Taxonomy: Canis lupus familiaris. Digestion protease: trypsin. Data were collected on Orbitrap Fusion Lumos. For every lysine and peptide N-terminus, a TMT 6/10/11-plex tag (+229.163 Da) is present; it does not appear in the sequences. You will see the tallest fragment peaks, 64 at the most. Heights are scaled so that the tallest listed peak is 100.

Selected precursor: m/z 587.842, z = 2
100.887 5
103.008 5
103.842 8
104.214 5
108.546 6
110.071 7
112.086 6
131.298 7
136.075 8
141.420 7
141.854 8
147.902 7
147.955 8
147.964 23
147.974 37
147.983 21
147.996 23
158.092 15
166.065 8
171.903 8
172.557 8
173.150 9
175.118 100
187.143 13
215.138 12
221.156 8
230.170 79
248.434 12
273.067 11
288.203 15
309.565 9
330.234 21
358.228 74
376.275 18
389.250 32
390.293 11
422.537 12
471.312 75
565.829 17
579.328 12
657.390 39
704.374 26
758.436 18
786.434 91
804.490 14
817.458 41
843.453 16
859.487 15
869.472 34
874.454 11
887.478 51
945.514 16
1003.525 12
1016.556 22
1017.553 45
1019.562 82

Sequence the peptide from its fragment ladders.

A precursor at m/z 587.842 with charge 2+ means a neutral mass of 1173.669 Da.

From the C-terminus, the y series, with water plus one proton (19.018) as its origin:
y1 175.118: +156.100 = R
y2 288.203: +113.085 = L/I
y3 389.250: +101.047 = T
y5 704.374: +315.124 = maybe E + W; order not shown
y6 817.458: +113.084 = L/I
The gap from the last y ion to the whole peptide (MH+) is 357.22, which corresponds to Q with the terminal +229.16

b ladder, read from the N-terminal end, beginning with a proton (1.007):
b1 358.228: +357.221 = Q with the terminal +229.16
b2 471.312: +113.084 = L/I
b3 657.390: +186.078 = W
b4 786.434: +129.044 = E
b5 887.478: +101.044 = T
Between the last b ion and the whole peptide (MH+ - H2O): 269.19 = maybe L/I + R; order not shown

The matching peptide is QIWETLR; 1173.671 Da is its calculated mass. The masses do not tell L from I, so that choice is not read from the ladders.

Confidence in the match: very strong, 99%
Peaks accounted for: 112.086 = R-NH3 immonium, 158.092 = y1-NH3+, 175.118 = y1+, 187.143 = int(TL-CO), 215.138 = int(TL), 230.170 = whole tag, 288.203 = y2+, 330.234 = a1+, 358.228 = b1+, 389.250 = y3+, 471.312 = b2+, 579.328 = prec-NH3++, 657.390 = b3+, 704.374 = y5+, 758.436 = a4+, 786.434 = b4+, 817.458 = y6+, 859.487 = a5+, 869.472 = b5-H2O+, 887.478 = b5+